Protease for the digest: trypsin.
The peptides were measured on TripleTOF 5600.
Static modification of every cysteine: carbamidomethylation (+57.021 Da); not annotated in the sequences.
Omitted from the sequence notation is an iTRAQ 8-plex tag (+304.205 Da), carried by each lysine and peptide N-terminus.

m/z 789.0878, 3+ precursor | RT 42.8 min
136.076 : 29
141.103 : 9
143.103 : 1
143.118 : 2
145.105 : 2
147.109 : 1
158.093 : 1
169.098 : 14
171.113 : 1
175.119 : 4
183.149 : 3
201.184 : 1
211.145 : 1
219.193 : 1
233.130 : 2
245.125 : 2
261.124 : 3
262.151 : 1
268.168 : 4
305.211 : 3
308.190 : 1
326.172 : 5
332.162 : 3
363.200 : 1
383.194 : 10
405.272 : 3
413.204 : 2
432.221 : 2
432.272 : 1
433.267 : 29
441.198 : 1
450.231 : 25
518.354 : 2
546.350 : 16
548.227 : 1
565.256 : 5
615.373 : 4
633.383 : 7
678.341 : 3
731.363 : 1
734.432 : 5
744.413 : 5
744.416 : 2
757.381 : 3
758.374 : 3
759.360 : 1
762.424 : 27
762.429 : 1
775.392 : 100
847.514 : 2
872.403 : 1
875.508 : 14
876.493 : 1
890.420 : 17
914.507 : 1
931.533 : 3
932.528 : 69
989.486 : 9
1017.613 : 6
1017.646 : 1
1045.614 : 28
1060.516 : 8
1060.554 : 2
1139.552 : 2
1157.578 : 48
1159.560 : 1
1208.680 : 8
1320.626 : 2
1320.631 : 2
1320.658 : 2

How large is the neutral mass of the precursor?
It is 2364.242 Da, since (m/z − 1.00728) × 3 gives that value.

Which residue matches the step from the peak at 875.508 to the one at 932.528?
Between the peaks lies a gap of 57.020, matching glycine (G), for which the residue mass is 57.021.

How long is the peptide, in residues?
Number of residues: 19.

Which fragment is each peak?
imm Y (136.08); internal-PA-CO (141.10); internal-LG-CO (143.12); y1-NH3 (158.09); internal-PA (169.10); internal-LG (171.11); y1 (175.12); internal-PL-CO (183.15); internal-PL (211.15); internal-YP-CO (233.13); y2-NH3 (245.13); internal-YP (261.12); y2 (262.15); intact tag (305.21); internal-DPL (326.17); internal-YPA (332.16); y3 (363.20); internal-PAVD (383.19); a1 (405.27); internal-PLDS (413.20); y4-H2O (432.22); b1 (433.27); internal-DPLD (441.20); y4 (450.23); a2 (518.35); b2 (546.35); y5-NH3 (548.23); y5 (565.26); b3-H2O (615.37); b3 (633.38); y6 (678.34); a4 (734.43); b4-H2O (744.42); y7-H2O (757.38); y7-NH3 (758.37); b4 (762.43); y7 (775.39); a5 (847.51); y8-H2O (872.40); b5 (875.51); y8 (890.42); b6-H2O (914.51); b6 (932.53); y9 (989.49); b7 (1045.61); y10 (1060.52); y11-H2O (1139.55); y11 (1157.58); b8 (1208.68); y12 (1320.63)

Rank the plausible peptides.
QISELGIYPAVDPLDSTSR (prob. 0.99)

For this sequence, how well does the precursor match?
The computed m/z is 789.0899; the error is therefore -2.7 ppm.

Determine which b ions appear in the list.
b1, b2, b3, b4, b5, b6, b7 and b8.